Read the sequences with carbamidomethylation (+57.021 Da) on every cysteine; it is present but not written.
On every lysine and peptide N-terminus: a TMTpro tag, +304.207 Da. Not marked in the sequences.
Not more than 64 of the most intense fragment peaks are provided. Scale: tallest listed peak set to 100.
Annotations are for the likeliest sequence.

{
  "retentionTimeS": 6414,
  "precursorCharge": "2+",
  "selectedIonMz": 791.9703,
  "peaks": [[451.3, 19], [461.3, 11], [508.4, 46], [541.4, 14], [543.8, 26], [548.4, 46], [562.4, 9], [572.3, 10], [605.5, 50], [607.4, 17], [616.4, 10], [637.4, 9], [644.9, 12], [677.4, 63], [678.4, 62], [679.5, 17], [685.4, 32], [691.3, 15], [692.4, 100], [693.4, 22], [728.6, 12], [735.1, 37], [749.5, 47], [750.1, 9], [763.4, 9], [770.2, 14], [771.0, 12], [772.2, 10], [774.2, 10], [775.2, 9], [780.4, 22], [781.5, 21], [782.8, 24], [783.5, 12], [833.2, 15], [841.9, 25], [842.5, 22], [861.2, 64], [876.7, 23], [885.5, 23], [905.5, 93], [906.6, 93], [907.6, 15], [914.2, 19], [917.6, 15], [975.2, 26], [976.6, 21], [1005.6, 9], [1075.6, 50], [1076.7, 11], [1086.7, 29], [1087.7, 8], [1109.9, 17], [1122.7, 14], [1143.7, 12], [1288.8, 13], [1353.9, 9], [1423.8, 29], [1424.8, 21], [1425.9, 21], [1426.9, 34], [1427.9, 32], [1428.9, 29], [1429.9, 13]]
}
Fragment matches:
mz,ion
451.3,y1 +K
508.4,y2 +G
607.4,y3 +V
906.6,y6 +LDA
1122.7,y8 +TD
461.3,b2 +GV
562.4,b3 +T
677.4,b4 +D
905.5,b6 +LD
976.6,b7 +A
1075.6,b8 +V
907.6,y6 isotope
1076.7,b8 isotope
Leading candidate: GVTDLDAVGK
Conf.: firm, 99%
PTMs: only the fixed ones
Elemental formula: C57[13C]14H121N13[15N]4O22
Calculated mass: 1581.9223 Da
Error: +2.4 ppm
Cleavages seen: 7 of 9
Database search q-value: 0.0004
Protein: Carboxyl-terminal PDZ ligand of neuronal nitric oxide synthase protein (NOS1AP, O75052)
Observed mass: 1581.926 Da
Order taken from the database: G1-V2, L5-D6

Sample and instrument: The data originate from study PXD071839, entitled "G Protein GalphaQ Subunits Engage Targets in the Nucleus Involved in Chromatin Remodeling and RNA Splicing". Material from Homo sapiens was analysed. Sample details: strain: HEK293A; material: cells; extract: streptavidin pulldown of biotinylated proteins; multiplexed conditions: Galphaq(Q209L)-TurboID, Galphaq(wild type)-TurboID, TurboID-CaaX control. The protein sample was treated with trypsin for digestion. Fragmentation: CID; instrument: Orbitrap Fusion. Expect fragment mass errors of up to 0.5 m/z.